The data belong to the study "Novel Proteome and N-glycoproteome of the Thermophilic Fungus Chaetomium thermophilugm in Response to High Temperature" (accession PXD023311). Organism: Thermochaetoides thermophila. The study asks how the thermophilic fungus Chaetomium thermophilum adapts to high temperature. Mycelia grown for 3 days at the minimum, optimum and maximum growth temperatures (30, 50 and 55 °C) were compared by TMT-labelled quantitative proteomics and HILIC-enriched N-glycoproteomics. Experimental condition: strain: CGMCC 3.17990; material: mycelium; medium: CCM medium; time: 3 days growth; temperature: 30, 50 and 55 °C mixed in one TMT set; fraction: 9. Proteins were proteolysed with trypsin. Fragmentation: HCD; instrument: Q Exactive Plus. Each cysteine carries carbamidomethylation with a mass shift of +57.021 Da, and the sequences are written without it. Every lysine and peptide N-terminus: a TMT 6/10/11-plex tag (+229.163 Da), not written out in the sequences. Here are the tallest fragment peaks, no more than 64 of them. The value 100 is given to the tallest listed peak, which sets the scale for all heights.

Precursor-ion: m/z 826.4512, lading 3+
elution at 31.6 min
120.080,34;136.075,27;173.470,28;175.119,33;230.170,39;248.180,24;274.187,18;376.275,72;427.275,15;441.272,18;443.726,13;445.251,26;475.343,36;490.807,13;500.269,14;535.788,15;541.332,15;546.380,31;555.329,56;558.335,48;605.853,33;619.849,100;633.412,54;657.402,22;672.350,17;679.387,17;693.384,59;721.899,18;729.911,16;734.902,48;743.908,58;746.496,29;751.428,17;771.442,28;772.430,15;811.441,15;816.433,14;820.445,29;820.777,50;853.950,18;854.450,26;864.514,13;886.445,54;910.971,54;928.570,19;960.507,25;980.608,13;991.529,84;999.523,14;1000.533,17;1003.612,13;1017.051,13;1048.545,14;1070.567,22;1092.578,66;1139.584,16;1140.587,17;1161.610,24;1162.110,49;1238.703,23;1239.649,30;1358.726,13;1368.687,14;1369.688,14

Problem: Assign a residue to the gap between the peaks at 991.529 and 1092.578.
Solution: Taking the difference yields 101.049, in agreement with threonine (T), residue mass 101.048.

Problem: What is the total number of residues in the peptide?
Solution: It has 20 residues.

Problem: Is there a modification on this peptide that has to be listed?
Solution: Negative.

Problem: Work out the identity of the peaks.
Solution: 175.119 y1 +R; 445.251 y4 +AQA; 558.335 y5 +L; 657.402 y6 +V; 771.442 y7 +N; 991.529 y9 +YG; 1092.578 y10 +T; 1239.649 y11 +F; 1368.687 y12 +E; 441.272 b6++; 980.608 b7 +V; 490.807 b7++; 555.329 b8++ +E; 1238.703 b9 +E; 619.849 b9++; 693.384 b10++ +F; 743.908 b11++ +T; 853.950 b13++ +YG; 910.971 b14++ +N; 960.507 b15++ +V; 1017.051 b16++ +L; 811.441 y8-NH3; 751.428 b5-NH3; 864.514 b6-NH3; 734.902 b11-H2O++; 816.433 b12-H2O++; 820.445 p-H2O+++; 820.777 p-NH3+++; 120.080 F immonium; 136.075 Y immonium; 230.170 intact tag; 854.450 b13++ isotope; 1369.688 y12 isotope

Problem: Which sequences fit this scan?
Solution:
- DRPGLLVEEFTYGNVLAQAR (99%)

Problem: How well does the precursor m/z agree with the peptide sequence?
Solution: The theoretical m/z is 826.4498, which gives an error of +1.6 ppm.